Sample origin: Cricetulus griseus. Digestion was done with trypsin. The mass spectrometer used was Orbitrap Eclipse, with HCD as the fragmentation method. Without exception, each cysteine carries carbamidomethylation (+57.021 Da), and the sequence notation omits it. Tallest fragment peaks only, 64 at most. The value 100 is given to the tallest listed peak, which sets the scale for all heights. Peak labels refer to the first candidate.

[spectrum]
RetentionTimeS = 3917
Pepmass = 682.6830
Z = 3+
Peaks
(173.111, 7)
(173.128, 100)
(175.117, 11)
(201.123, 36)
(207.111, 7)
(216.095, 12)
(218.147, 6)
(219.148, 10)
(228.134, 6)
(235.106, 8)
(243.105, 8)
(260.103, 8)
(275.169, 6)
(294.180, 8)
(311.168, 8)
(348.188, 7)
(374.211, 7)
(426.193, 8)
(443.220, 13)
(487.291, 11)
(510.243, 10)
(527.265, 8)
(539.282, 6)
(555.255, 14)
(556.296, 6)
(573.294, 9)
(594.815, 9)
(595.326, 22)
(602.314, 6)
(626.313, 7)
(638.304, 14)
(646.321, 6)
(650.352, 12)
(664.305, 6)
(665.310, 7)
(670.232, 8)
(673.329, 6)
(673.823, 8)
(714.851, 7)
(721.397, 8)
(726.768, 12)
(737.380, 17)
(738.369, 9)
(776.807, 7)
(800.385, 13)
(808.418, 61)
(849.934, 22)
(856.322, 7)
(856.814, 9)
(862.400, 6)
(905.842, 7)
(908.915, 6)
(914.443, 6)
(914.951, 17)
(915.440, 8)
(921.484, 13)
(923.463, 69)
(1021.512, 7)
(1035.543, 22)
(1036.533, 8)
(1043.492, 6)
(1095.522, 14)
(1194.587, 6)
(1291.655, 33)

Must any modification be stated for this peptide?
The answer is no.

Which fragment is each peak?
175.117 = y1, 374.211 = y3, 487.291 = y4, 650.352 = y5, 721.397 = y6, 1095.522 = y10, 1194.587 = y11, 1291.655 = y12, 646.321 = y12 2+, 714.851 = y13 2+, 800.385 = y15 2+, 849.934 = y16 2+, 923.463 = y17 2+, 201.123 = b2, 348.188 = b3, 914.443 = y17-H2O 2+, 914.951 = y17-NH3 2+, 737.380 = b7-H2O, 738.369 = b7-NH3, 1021.512 = b10-NH3, 539.282 = b11-H2O 2+, 173.128 = a2, 207.111 = internal AY-CO, 235.106 = internal AY

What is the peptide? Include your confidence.
* TVFVGNHPVSGTEAYIAQR - very high, 99%